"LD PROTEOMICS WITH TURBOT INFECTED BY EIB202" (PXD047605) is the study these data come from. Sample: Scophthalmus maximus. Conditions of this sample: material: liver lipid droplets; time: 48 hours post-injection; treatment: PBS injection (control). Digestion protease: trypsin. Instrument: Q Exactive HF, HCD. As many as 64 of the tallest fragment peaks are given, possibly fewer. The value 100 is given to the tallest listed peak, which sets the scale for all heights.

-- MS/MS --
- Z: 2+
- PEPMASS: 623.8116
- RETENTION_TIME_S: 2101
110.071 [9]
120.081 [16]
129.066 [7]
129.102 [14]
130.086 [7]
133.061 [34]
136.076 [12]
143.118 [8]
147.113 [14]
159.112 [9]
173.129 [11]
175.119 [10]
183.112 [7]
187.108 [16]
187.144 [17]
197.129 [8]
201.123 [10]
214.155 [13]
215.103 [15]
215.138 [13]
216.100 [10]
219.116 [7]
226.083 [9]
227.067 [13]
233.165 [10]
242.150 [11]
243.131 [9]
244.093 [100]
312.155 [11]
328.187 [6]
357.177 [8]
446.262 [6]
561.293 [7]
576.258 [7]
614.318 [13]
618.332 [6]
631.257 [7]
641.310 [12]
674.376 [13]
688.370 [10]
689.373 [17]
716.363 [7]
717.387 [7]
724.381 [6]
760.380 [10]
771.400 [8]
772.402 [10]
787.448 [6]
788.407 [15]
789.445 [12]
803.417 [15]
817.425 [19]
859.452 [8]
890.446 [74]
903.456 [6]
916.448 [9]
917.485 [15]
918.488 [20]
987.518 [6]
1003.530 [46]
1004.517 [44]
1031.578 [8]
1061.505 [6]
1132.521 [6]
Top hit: DQISEIDDAIK
Match confidence: 0.99
Could also be: -
Share of listed intensity explained: 37%
Bonds covered: 7 of 10
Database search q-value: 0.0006
Order not shown by the fragments: D1-Q2, D8-I10
Matched peaks:
  129.102 y1-H2O
  130.086 y1-NH3
  147.113 y1
  216.100 a2
  226.083 b2-H2O
  227.067 b2-NH3
  244.093 b2
  357.177 b3
  446.262 y4
  561.293 y5
  674.376 y6
  803.417 y7
  890.446 y8
  1003.530 y9